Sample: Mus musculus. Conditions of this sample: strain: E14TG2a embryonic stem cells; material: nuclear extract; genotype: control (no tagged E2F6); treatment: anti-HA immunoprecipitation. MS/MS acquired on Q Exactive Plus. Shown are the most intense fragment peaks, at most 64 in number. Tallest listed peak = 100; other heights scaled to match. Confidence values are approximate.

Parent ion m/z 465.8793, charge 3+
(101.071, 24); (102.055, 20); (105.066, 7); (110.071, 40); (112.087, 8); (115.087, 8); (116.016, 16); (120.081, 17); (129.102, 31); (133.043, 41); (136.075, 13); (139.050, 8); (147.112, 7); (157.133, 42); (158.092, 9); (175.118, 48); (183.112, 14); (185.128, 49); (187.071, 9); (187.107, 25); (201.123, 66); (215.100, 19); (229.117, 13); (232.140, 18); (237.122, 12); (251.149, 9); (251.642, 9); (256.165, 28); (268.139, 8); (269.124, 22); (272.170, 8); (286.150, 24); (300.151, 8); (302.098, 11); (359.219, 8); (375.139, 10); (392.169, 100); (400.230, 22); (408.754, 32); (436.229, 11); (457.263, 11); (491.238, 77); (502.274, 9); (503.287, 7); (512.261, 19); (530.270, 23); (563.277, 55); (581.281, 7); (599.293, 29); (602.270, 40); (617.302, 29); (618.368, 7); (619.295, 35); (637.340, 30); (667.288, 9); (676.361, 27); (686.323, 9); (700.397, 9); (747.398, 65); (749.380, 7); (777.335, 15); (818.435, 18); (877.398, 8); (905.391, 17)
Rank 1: ERPFSC(cam)QVC(cam)GR - 99%
Calculated mass: 1394.6183 Da; Explained intensity: 45%; Bond coverage: 8 of 10; Protein match: Zinc finger and SCAN domain-containing protein 10 (Zscan10, Q3URR7); Protein's organism: Mus musculus; Observed mass: 1394.616 Da
Ion assignments:
(101.071, 24) Q immonium; (102.055, 20) a1+; (105.066, 7) ?; (110.071, 40) ?; (112.087, 8) R-NH3 immonium; (115.087, 8) ?; (116.016, 16) ?; (120.081, 17) F immonium; (129.102, 31) ?; (133.043, 41) C(cam) immonium; (136.075, 13) ?; (139.050, 8) ?; (147.112, 7) ?; (157.133, 42) ?; (158.092, 9) y1-NH3+; (175.118, 48) y1+; (183.112, 14) ?; (185.128, 49) ?; (187.071, 9) ?; (187.107, 25) ?; (201.123, 66) ?; (215.100, 19) ?; (229.117, 13) ?; (232.140, 18) y2+; (237.122, 12) ?; (251.149, 9) ?; (251.642, 9) ?; (256.165, 28) ?; (268.139, 8) b2-H2O+; (269.124, 22) b2-NH3+; (272.170, 8) ?; (286.150, 24) b2+; (300.151, 8) b5-H2O++; (302.098, 11) ?; (359.219, 8) ?; (375.139, 10) ?; (392.169, 100) y3+; (400.230, 22) ?; (408.754, 32) ?; (436.229, 11) ?; (457.263, 11) ?; (491.238, 77) y4+; (502.274, 9) a4+; (503.287, 7) ?; (512.261, 19) b4-H2O+; (530.270, 23) b4+; (563.277, 55) ?; (581.281, 7) ?; (599.293, 29) b5-H2O+; (602.270, 40) y5-NH3+; (617.302, 29) b5+; (618.368, 7) ?; (619.295, 35) y5+; (637.340, 30) ?; (667.288, 9) ?; (676.361, 27) ?; (686.323, 9) ?; (700.397, 9) ?; (747.398, 65) ?; (749.380, 7) ?; (777.335, 15) b6+; (818.435, 18) ?; (877.398, 8) a7+; (905.391, 17) b7+